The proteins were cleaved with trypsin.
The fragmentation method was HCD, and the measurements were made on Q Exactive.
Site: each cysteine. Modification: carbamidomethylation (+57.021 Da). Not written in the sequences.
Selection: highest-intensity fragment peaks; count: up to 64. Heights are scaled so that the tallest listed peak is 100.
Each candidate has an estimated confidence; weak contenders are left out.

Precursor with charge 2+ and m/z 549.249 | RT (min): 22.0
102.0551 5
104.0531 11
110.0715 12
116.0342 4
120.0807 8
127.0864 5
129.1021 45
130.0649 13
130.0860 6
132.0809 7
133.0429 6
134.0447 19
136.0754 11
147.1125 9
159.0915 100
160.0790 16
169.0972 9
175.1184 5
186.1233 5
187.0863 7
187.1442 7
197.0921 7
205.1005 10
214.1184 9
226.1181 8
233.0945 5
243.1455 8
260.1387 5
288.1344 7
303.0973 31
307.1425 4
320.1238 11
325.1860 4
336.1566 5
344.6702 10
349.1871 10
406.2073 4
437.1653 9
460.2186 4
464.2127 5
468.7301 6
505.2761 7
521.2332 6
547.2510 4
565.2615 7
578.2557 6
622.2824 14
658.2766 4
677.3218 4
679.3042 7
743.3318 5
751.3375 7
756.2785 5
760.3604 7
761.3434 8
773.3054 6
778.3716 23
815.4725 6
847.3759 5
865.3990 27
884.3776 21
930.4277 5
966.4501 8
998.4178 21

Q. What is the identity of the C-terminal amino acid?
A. That is aspartate (D).

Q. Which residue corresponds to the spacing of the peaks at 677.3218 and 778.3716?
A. The two peaks differ by 101.0498; this matches threonine (T), residue mass 101.0477.

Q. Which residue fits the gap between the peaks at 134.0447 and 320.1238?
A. With a residue mass of 186.0793, tryptophan (W) matches the gap of 186.0791.

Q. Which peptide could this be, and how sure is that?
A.
1) VNKYGDTWD (0.99)

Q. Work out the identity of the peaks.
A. 116.0342 is y1-H2O, 134.0447 is y1, 136.0754 is imm(Y), 159.0915 is imm(W), 186.1233 is a2, 197.0921 is b2-NH3, 214.1184 is b2, 320.1238 is y2, 325.1860 is b3-NH3, 349.1871 is internal KYG, 406.2073 is internal NKY, 437.1653 is internal YGDT, 464.2127 is internal KYGD, 505.2761 is b4, 677.3218 is b6, 756.2785 is y6, 760.3604 is b7-H2O, 761.3434 is b7-NH3, 778.3716 is b7, 884.3776 is y7, 998.4178 is y8

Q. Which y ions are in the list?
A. y1, y2, y6, y7 and y8.

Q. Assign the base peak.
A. m/z 159.0915 is assigned as imm(W), that is, the immonium ion of tryptophan.

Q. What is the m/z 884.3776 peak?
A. m/z 884.3776 is identified as y7, representing the last 7 residues (KYGDTWD), charge 1+.